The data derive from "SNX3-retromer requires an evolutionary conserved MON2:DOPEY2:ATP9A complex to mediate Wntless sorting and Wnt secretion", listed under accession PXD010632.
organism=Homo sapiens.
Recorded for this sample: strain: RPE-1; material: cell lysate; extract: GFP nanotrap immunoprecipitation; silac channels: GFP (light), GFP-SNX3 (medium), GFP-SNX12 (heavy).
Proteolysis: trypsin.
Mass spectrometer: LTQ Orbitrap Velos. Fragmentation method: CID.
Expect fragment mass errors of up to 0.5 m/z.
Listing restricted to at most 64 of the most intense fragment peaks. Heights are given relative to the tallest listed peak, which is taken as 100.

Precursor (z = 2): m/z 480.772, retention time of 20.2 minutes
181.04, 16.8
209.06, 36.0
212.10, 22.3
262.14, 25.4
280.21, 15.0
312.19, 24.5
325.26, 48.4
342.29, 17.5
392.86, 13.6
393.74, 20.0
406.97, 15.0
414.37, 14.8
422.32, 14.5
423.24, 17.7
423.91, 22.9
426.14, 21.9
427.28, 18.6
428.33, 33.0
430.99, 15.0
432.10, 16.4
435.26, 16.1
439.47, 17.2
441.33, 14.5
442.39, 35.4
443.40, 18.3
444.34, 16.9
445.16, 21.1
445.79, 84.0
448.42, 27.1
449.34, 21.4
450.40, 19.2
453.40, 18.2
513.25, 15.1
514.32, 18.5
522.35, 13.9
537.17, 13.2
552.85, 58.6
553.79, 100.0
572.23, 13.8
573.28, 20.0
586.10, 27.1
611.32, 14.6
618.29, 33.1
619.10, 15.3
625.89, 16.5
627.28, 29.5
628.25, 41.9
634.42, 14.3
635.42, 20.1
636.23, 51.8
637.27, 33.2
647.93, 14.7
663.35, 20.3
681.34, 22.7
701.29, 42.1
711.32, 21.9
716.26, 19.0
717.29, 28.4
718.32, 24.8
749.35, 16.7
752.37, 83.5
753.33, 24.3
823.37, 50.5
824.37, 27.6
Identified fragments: 212.10 -> y2+ +GK(+8), 325.26 -> y3+ +I, 681.34 -> y6+ +LQD, 752.37 -> y7+ +A, 823.37 -> y8+ +A, 209.06 -> b2+ +HA, 280.21 -> b3+ +A, 636.23 -> b6+ +LQD, 749.35 -> b7+ +I, 663.35 -> y6-H2O+, 262.14 -> b3-H2O+, 181.04 -> a2+, 753.33 -> y7+ isotope, 824.37 -> y8+ isotope
Call: HAALQDIGK(+8) 99%
Modified residues: a heavy SILAC label on K9 | Calculated mass: 959.5280 Da | Neutral mass: 959.529 Da